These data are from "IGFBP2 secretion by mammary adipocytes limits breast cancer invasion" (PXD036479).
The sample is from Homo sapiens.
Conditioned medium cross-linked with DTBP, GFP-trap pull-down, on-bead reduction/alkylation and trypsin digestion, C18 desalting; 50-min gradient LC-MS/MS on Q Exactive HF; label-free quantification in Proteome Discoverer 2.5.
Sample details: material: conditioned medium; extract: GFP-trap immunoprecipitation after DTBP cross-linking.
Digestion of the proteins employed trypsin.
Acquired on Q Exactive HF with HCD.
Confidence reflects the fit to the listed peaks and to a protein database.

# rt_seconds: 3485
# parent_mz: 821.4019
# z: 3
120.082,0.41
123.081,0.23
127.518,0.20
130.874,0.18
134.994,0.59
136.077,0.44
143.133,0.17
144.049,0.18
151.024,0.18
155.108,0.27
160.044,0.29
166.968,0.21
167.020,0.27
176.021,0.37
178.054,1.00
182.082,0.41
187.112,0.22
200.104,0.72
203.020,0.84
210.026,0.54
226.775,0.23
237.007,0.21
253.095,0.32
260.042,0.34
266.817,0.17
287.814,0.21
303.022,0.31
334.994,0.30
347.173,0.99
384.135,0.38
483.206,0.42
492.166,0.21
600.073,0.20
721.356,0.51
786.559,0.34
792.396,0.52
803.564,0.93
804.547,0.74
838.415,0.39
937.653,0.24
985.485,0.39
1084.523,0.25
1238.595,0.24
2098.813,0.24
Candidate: DHMVLLEFVTAAGITHGMDELY
P(correct): 0.90
Modified residues: none; Formula: C110H168N26O34S2; Calculated monoisotopic mass: 2461.1658 Da; Error: +7.3 ppm; Matched intensity: 25%; Bonds covered: 7 of 21; From protein: Green fluorescent protein (GFP, P42212); Protein's organism: Aequorea victoria; Precursor neutral mass: 2461.184 Da; Order not shown by the fragments: D1-H2, L5-E7, V9-E20
What each peak is: 120.08 F immonium; 136.08 Y immonium; 182.08 y1; 200.10 internal AAG; 253.10 b2; 384.14 b3; 483.21 b4; 838.42 b7; 985.49 b8; 1084.52 b20^2+